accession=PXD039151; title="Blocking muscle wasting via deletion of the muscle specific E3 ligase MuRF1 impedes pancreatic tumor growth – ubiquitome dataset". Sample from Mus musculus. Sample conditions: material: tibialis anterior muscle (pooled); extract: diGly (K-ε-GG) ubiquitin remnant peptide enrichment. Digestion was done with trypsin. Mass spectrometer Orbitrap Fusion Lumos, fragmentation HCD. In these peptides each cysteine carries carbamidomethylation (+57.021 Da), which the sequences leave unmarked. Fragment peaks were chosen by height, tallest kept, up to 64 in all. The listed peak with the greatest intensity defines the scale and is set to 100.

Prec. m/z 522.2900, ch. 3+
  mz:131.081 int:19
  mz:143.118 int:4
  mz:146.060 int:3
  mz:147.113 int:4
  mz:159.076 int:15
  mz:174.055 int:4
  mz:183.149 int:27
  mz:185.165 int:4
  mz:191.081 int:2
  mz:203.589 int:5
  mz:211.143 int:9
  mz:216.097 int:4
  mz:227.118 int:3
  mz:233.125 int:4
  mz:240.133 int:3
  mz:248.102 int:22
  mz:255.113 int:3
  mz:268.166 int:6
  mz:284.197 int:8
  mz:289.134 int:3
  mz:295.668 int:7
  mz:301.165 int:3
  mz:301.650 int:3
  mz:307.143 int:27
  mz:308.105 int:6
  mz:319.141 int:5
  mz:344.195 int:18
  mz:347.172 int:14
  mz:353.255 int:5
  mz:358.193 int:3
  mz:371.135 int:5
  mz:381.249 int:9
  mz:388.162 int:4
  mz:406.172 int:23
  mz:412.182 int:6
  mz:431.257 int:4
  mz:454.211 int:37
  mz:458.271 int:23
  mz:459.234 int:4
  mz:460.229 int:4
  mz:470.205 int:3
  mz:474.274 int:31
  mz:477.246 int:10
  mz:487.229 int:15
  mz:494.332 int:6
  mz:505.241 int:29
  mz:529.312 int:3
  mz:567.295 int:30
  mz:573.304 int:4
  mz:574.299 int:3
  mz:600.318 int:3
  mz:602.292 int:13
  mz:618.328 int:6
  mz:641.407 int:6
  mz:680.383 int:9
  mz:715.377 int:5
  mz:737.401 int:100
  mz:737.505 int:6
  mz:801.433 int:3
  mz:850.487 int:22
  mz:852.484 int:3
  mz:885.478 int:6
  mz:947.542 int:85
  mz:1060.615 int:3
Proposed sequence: SAGW[Trp->Kynurenin]VIPIGLLFCK
P(correct): 0.90
Modifications: oxidation to kynurenine on W4
Theoretical neutral mass: 1563.8483 Da
Precursor error: -0.1 ppm
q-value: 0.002
Matched peaks:
a2 131.081
y1 147.113
b2 159.076
int. IP-CO 183.149
int. IP 211.143
b3 216.097
int. GW[Trp->Kynurenin] 248.102
int. PIG 268.166
int. IGL 284.197
y2-H2O 289.134
y2 307.143
int. FC 308.105
int. AGW[Trp->Kynurenin] 319.141
int. GW[Trp->Kynurenin]V 347.172
int. IPIG 381.249
b4-H2O 388.162
b4 406.172
y3 454.211
y8²⁺ 474.274
a5 477.246
b5-H2O 487.229
int. PIGLL 494.332
b5 505.241
y4 567.295
b6-H2O 600.318
b6 618.328
int. PIGLLF 641.407
y5 680.383
b7 715.377
y6 737.401
y7 850.487
b9 885.478
y8 947.542
y9 1060.615